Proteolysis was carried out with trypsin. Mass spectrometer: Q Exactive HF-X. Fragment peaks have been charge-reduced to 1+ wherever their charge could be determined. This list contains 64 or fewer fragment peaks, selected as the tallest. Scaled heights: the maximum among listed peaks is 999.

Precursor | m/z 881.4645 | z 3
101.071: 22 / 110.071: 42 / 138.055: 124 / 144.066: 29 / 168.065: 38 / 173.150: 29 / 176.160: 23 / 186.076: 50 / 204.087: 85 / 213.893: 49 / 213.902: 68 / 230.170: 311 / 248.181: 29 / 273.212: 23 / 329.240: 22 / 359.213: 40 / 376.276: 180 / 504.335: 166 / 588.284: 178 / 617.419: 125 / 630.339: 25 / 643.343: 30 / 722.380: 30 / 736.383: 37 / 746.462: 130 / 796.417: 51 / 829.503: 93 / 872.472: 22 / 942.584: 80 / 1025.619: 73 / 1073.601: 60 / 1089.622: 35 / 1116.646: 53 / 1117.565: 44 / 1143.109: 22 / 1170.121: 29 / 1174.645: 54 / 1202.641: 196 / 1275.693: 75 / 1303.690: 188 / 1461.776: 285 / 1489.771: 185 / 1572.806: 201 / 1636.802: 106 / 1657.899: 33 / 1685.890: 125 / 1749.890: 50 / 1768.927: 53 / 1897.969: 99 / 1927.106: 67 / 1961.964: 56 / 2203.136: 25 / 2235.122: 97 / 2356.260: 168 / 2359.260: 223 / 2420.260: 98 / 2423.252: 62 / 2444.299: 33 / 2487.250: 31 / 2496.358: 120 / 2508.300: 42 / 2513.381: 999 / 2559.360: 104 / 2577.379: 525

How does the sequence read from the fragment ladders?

The precursor ion (m/z 881.4645, charge 3+) has a neutral mass of 2641.372 Da.

y ions, from the C-terminus, starting at water plus a proton (19.018):
y1 376.276: +357.258 = K(+229.16)
y2 504.335: +128.059 = Q
y3 617.419: +113.084 = L/I
y4 746.462: +129.043 = E
What is left from the last y ion to MH+: 1895.92 = an open gap

b series, read from the N-terminus, starting from a proton (1.007):
b1 359.213: +358.206 = E with the terminal +229.16
b3 588.284: +229.071 = a gap, perhaps D + N
b5 1073.601: +485.317 = a gap, perhaps K(+229.16) + Q
b6 1202.641: +129.040 = E
b7 1303.690: +101.049 = T
b8 1489.771: +186.081 = W
b9 1636.802: +147.031 = M(+15.99)
b10 1749.890: +113.088 = L/I

Between the cleavages of b 1749.890 and y 746.462, by the precursor mass: 147.03 = M(+15.99)

Putting the steps together: (tmt)-E<gap 229.071><gap 485.317>ETWM(ox)LM(ox)ELQK(tmt). This is not a full sequence. Mass does not tell L from I, so L stands for either.

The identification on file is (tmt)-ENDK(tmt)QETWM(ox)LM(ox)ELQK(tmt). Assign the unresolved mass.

229.071 = ND (calculated 229.070)
485.317 = K(tmt)Q (calculated 485.316)
The peptide's calculated mass is 2641.370 Da.

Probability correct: 99%
Annotation: Imm-Q at 101.071; cleaved tag at 230.170; b1 at 359.213; y1 at 376.276; y2 at 504.335; b3 at 588.284; y3 at 617.419; b7-H2O++ at 643.343; b8-H2O++ at 736.383; y4 at 746.462; y5-CH4SO at 829.503; y6-CH4SO at 942.584; b5 at 1073.601; y7-CH4SO at 1089.622; a6 at 1174.645; b6 at 1202.641; a7 at 1275.693; b7 at 1303.690; a8 at 1461.776; b8 at 1489.771; b9-CH4SO at 1572.806; b9 at 1636.802; b10-CH4SO at 1685.890; b10 at 1749.890; b12-CH4SO at 1961.964